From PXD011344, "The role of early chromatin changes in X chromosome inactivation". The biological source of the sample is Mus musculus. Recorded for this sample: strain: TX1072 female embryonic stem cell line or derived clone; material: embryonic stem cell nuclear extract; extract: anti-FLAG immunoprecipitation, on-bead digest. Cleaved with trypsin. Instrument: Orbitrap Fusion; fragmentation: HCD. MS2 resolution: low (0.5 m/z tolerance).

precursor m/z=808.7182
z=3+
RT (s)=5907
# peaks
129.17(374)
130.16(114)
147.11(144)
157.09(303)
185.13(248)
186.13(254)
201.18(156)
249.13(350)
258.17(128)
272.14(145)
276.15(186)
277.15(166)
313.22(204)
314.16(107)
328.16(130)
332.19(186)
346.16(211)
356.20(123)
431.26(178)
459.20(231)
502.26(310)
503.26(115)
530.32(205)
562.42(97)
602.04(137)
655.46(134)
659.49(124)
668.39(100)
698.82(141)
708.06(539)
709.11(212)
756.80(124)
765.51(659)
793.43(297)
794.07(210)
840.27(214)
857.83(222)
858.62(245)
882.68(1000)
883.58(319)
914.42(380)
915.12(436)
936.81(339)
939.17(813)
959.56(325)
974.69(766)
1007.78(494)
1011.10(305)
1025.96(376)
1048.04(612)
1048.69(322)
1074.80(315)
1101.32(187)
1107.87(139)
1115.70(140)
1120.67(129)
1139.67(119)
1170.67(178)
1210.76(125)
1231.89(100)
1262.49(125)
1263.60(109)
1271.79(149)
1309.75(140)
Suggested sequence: EFSLAIFSPDFDRSYFPEEK
Assignment confidence: 99%
Competing matches: none
Elemental formula: C114H158N24O35 | Intensity explained: 37% | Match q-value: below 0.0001
Identified fragments: 129.17 is y1-H2O; 147.11 is y1; 249.13 is a2; 258.17 is y2-H2O; 276.15 is y2; 346.16 is b3-H2O; 459.20 is b4-H2O; 502.26 is y4; 503.26 is y4 iso1; 530.32 is b5-H2O; 659.49 is y10(2+); 765.51 is y12(2+); 882.68 is y14(2+); 939.17 is y15(2+); 974.69 is y16(2+); 1074.80 is y18(2+) or b18(2+); 1170.67 is y9